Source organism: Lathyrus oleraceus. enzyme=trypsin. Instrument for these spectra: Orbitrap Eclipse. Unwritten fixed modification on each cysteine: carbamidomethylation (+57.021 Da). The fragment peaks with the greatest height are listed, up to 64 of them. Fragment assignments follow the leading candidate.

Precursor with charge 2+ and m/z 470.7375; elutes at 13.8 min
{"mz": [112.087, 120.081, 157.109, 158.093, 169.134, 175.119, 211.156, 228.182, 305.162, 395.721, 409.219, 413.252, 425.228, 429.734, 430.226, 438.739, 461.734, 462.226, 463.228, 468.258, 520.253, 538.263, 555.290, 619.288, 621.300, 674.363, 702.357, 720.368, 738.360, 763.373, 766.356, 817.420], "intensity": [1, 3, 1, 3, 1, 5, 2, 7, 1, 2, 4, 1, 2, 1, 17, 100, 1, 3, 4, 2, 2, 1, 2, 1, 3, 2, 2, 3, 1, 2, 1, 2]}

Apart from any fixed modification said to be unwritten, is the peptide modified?
Yes, the peptide has oxidation on M3.

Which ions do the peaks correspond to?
{"y1": 175.119, "y3": 409.219, "y4": 538.263, "b5": 619.288, "b6": 766.356, "y1-H2O": 157.109, "y1-NH3": 158.093, "y2-NH3": 305.162, "y4-H2O": 520.253, "y5-CH4SO": 621.300, "y6-CH4SO": 720.368, "b4-CH4SO": 468.258, "b5-CH4SO": 555.290, "b6-CH4SO": 702.357, "a2": 228.182, "a6": 738.360, "precursor-CH4SO^2": 438.739, "precursor-H2O^2": 461.734, "precursor-NH3^2": 462.226, "imm(R-NH3)": 112.087, "imm(F)": 120.081}

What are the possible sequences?
RVM[Oxidation]ESFR
Estimated confidence: 99%

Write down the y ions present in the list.
y1, y3 and y4.

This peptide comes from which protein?
PsbP domain-containing protein 1 (KIW84_030677, A0A9D5AUA0, Pisum sativum), residues 238 to 244.

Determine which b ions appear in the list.
b5 and b6.